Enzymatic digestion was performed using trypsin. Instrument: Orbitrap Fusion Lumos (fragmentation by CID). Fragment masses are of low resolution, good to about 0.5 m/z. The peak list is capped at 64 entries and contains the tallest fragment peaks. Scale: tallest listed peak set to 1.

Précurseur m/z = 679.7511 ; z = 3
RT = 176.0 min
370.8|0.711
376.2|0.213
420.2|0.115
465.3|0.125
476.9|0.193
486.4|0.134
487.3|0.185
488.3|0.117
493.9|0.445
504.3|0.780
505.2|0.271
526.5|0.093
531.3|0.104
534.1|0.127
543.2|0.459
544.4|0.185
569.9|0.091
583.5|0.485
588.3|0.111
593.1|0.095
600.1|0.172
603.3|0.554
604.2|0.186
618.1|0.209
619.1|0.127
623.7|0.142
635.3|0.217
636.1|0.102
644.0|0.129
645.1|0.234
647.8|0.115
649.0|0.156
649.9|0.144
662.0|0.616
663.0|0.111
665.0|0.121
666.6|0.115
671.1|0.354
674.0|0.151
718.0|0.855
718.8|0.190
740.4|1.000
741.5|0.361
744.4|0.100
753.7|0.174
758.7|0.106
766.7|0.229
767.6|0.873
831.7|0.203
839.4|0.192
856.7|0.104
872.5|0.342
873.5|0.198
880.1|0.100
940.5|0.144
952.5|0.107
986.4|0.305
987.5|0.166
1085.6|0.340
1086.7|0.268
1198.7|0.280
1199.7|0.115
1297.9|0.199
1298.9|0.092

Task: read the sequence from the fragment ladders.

Converting the precursor at m/z 679.7511 (3+) to neutral mass gives 2036.231 Da.

y series, C-terminal end first, starting from the mass of water plus a proton (19.018):
y1 376.2: +357.2 = K(+229.16)
y2 504.3: +128.1 = Q
y3 603.3: +99.0 = V
y4 740.4: +137.1 = H
y5 839.4: +99.0 = V
y6 952.5: +113.1 = L/I
MH+ exceeds the last y ion by 1084.7, corresponding to an unassigned stretch

b series, N-terminal residue first, counted from a proton (1.007):
b ion 872.5: +871.5 = an unassigned stretch
b ion 986.4: +113.9 = possibly N, or G + G
b ion 1085.6: +99.2 = V
b ion 1198.7: +113.1 = L/I

These steps get as far as <gap 871.5><gap 113.9>VLVHVQK[TMT6plex], leaving the gaps open. Each L may be isoleucine.

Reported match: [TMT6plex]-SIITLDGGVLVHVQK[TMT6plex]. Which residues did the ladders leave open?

871.5: [TMT6plex]-SIITLD, 871.522 by calculation
113.9: GG, 114.043 by calculation
Its calculated mass is 2036.240 Da, and the precursor gives 2036.231.

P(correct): 99%
Fragment assignments:
376.2,y1
420.2,y5^2
465.3,b7^2 or y11^3
476.9,y6^2
487.3,y2-NH3
493.9,b8^2
504.3,y2
505.2,y2 iso1
526.5,y7^2
543.2,b9^2 or b3
583.5,y9^2
600.1,b10^2
603.3,y3
604.2,y3 iso1
674.0,precursor-H2O^3
718.0,b12^2
740.4,y4
741.5,y4 iso1
767.6,b13^2
831.7,b14^2
839.4,y5
872.5,b6
873.5,b6 iso1
952.5,y6
986.4,b8
987.5,b8 iso1
1085.6,b9
1086.7,b9 iso1
1198.7,b10
1199.7,b10 iso1